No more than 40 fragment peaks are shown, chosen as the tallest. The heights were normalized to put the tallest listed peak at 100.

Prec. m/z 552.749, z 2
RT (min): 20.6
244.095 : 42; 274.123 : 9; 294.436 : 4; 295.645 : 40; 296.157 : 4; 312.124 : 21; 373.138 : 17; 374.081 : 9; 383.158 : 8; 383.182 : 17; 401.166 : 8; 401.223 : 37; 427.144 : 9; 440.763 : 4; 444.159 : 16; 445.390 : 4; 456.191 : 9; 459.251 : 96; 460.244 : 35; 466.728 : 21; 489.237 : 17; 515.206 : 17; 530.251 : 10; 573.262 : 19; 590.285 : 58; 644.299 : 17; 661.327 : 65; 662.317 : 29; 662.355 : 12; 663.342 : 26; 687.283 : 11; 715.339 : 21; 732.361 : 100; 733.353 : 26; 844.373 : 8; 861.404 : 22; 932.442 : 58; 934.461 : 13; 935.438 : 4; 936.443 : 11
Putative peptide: [+43.0058]-EAEAAMFHR
Reliability: probable, 90%
Elemental formula: C46H69N15O15S; Monoisotopic mass: 1103.4818 Da; Explained intensity: 64%; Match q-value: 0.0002; Measured neutral mass: 1103.483 Da; Residues the ladder does not order: F7-R9
What each peak is: 244.10: b2, 274.12: int(AAM), 295.65: y4++, 373.14: b3, 459.25: y3, 466.73: y8++, 515.21: b5, 573.26: y4-NH3, 590.29: y4, 644.30: y5-NH3, 661.33: y5, 715.34: y6-NH3, 732.36: y6, 844.37: y7-NH3, 861.40: y7, 932.44: y8

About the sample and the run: Derived from Ovis aries. Proteomic profiling of biodegradable small-diameter tissue-engineered vascular grafts explanted from the sheep carotid artery after long-term implantation, to find molecular signatures of graft remodelling or failure. Grafts are compared with intact contralateral carotid arteries from the same animals. Proteins were cut into peptides with trypsin. MS/MS acquired on timsTOF Pro.